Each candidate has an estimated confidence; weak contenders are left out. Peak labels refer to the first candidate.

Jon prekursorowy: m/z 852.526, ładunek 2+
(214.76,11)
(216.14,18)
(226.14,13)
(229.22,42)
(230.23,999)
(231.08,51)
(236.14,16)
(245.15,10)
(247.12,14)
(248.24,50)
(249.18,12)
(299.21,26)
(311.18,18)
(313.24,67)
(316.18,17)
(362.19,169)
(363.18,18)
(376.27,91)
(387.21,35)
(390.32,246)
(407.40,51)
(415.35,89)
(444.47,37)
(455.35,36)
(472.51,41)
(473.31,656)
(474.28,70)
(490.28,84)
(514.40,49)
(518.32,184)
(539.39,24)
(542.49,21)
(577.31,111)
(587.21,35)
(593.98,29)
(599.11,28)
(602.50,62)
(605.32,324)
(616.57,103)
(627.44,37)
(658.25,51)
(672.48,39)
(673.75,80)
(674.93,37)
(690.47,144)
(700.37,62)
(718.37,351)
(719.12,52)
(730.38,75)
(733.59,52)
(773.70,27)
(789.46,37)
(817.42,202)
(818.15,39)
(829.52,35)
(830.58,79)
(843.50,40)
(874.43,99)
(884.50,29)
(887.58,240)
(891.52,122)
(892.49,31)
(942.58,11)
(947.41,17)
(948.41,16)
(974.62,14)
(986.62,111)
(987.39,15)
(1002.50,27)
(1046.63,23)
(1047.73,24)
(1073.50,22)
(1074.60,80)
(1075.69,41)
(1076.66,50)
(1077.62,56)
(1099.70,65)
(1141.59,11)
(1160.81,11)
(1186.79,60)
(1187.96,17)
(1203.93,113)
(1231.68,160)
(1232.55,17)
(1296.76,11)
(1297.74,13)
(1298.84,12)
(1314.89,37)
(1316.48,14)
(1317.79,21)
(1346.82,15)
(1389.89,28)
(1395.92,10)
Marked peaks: y_1 +K[+229.1629] 376.27; y_2 +P 473.31; y_3 +K[+229.1629] 830.58; y_4 +G 887.58; y_4(2+) 444.47; y_5 +V 986.62; y_6 +L 1099.70; y_7 +S 1186.79; y_7(2+) 593.98; y_8 +Q 1314.89; b_1 +[+229.1629]-C[+57.0215] 390.32; b_2 +Q 518.32; b_3 +S 605.32; b_4 +L 718.37; b_5 +V 817.42; b_6 +G 874.43; b_7 +K[+229.1629] 1231.68; b_7(2+) 616.57; y_2-18 455.35; b_3-18 587.21; b_4-18 700.37; a_1 362.19; a_2 490.28; a_3 577.31; a_4 690.47; a_5 789.46; precursor-18(2+) 843.50; y_2 isotope 474.28; y_7 isotope 1187.96; b_7 isotope 1232.55
Top hit: [+229.1629]-C[+57.0215]QSLVGK[+229.1629]PK[+229.1629] (99%)
Modifications: a TMT 6/10/11-plex tag on the N-terminus, carbamidomethylation on C1, a TMT 6/10/11-plex tag on K7 and a TMT 6/10/11-plex tag on K9 | Elemental formula: C67[13C]12H137N16[15N]3O19S | Calculated monoisotopic mass: 1703.0372 Da | Explained intensity: 55% | Backbone bonds with an ion: 8 of 8 | Protein: Caspase-6 (Casp6, O08738) | Residues: 131-139 | Species: Mus musculus

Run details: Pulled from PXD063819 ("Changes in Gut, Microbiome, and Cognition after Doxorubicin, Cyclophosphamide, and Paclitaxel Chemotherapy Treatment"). Biological source: Mus musculus. The enzyme used for digestion was trypsin. Recorded on Orbitrap Eclipse. Low-resolution MS/MS; allow 0.5 m/z on fragment masses.